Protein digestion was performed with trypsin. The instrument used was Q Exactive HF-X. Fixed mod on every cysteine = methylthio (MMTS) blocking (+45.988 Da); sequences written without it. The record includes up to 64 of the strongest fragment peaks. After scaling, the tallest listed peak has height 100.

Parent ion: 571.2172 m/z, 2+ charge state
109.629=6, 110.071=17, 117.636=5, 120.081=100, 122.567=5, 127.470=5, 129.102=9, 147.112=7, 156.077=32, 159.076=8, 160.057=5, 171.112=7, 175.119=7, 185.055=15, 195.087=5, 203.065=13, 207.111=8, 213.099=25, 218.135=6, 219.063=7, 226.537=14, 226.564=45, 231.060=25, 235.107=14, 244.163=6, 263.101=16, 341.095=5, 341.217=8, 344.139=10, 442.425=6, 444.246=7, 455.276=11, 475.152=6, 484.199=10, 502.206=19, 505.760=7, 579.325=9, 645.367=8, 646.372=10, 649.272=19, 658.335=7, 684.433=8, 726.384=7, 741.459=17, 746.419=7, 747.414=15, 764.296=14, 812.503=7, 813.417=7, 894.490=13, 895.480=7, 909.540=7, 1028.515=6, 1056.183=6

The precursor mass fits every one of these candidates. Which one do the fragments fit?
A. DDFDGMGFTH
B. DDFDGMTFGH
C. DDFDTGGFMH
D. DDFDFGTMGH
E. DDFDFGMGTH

D (DDFDFGTMGH). Matched b and y ions by option: 4 for A, 5 for B, 4 for C, 7 for D and 5 for E.

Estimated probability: 99%
Peak annotations:
156.077 → y1
213.099 → y2
344.139 → y3
502.206 → y5
649.272 → y6
764.296 → y7
231.060 → b2
195.087 → y2-H2O
484.199 → y5-H2O
475.152 → b4-H2O
203.065 → a2
159.076 → int GT
235.107 → int DF-CO
263.101 → int DF
110.071 → imm. H
120.081 → imm. F